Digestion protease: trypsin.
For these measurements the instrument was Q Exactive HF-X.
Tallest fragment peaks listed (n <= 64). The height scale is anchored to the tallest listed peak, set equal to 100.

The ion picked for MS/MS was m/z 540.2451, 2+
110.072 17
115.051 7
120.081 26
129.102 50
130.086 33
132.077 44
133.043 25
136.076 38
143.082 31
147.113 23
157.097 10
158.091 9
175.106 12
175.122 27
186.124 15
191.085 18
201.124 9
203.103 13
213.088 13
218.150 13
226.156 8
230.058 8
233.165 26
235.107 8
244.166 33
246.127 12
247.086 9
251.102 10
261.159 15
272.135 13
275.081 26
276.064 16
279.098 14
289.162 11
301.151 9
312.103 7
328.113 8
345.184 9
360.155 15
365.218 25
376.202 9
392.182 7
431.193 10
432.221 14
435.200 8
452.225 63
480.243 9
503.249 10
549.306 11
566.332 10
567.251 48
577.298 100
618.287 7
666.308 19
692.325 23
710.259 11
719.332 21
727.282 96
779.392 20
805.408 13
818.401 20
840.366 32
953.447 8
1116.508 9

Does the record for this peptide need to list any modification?
Yes. Reportable: carbamidomethylation on C2.

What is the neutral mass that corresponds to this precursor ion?
It comes to 1078.476 Da, via (m/z − 1.00728) × 2.

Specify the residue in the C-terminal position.
Lysine (K)

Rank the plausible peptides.
NC[+57.0215]LDPDFAK
Est. probability: 99%

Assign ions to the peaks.
577.298: y5, 129.102: y1-H2O, 130.086: y1-NH3, 275.081: b2, 120.081: immonium F, 133.043: immonium C(cam), 365.218: y3, 147.113: y1, 692.325: y6, 360.155: internal PDF, 805.408: y7, 218.150: y2, 431.193: internal PDFA, 480.243: y4, 201.124: y2-NH3, 247.086: a2, 328.113: internal DPD

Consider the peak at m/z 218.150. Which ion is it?
m/z 218.150 represents y2, namely the last 2 residues (AK), charge 1+.